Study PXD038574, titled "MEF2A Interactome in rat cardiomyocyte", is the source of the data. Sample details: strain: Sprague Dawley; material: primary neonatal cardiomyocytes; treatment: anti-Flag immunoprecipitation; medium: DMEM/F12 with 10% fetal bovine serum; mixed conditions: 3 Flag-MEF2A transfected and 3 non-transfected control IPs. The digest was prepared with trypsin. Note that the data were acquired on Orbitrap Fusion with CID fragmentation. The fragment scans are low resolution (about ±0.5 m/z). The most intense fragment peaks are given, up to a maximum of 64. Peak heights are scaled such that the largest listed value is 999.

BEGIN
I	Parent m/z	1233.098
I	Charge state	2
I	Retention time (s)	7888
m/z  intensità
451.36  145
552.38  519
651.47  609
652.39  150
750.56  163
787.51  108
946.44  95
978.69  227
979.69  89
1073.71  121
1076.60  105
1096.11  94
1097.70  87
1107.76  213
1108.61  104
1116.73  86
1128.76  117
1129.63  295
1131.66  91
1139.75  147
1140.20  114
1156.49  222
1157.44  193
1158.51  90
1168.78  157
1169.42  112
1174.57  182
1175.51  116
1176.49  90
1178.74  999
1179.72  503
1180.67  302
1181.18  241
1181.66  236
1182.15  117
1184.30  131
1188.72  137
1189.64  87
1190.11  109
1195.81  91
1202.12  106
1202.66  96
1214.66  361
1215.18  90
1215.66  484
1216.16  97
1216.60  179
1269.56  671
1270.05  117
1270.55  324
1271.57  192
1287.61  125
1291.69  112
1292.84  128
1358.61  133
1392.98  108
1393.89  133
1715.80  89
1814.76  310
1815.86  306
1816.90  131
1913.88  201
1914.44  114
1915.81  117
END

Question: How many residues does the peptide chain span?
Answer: 19 residues in total.

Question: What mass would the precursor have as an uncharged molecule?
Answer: Using (m/z − 1.00728) × 2, the mass is 2464.181 Da.

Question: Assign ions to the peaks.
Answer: y_1 = 451.36, y_2 = 552.38, y_3 = 651.47, y_4 = 750.56, y_6 = 978.69, y_7 = 1107.76, y_8 = 1178.74, y_9 = 1291.69, y_10 = 1392.98, y_17(2+) = 1140.20, y_18(2+) = 1168.78, b_10 = 1174.57, b_11 = 1287.61, b_12 = 1358.61, b_15 = 1715.80, b_16 = 1814.76, b_17 = 1913.88, b_10-H2O = 1156.49, b_11-H2O = 1269.56, y_3 M+1 = 652.39, y_6 M+1 = 979.69, y_7 M+1 = 1108.61, b_10 M+1 = 1175.51, y_8 M+1 = 1179.72, b_16 M+1 = 1815.86

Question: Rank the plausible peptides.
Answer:
  [+42.0106]-SGEDEQQEQTIAEDLVVTK[+304.2054], probability 99%

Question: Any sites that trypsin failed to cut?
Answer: Missed sites: 0.

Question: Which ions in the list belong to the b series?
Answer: b10, b11, b12, b15, b16 and b17.

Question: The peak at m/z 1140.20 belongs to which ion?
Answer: At m/z 1140.20: y_17(2+), corresponding to the last 17 residues (EDEQQEQTIAEDLVVTK), charge 2+.